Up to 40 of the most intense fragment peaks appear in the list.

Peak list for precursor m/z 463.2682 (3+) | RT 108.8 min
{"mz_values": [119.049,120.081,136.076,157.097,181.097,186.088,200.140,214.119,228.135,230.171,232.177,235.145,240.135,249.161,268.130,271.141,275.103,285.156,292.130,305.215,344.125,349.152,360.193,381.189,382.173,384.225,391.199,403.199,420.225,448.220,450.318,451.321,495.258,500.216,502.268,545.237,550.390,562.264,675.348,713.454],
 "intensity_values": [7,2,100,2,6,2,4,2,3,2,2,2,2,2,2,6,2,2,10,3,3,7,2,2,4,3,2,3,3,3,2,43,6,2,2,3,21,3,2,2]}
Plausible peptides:
* YQGVNLYVK[TMTpro]	0.99
Molecular formula: C59[13C]7H103N13[15N]2O17; Calculated mass: 1386.7832 Da; Backbone bonds with an ion: 7 of 8; Precursor neutral mass: 1386.783 Da; Order not fixed by the main ion series: Y1-Q2
Ions assigned:
Y immonium: 136.076
GV internal: 157.097
QG internal: 186.088
NL-CO internal: 200.140
VN internal: 214.119
NL internal: 228.135
GVN internal: 271.141
b2-NH3: 275.103
QGV internal: 285.156
b2: 292.130
tag ion: 305.215
b3: 349.152
GVNL internal: 384.225
NLY internal: 391.199
a4: 420.225
b4: 448.220
y1: 451.321
b5-NH3: 545.237
y2: 550.390
b5: 562.264
b6: 675.348
y3: 713.454

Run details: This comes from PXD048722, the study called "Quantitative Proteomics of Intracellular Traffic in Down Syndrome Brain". organism=Mus musculus. Sample details: strain: Ts65Dn x B6C3F1 offspring; material: cerebral cortex synaptic fraction; extract: Triton-insoluble synaptic fraction. The proteins underwent trypsin digestion. Data acquired on Orbitrap Fusion.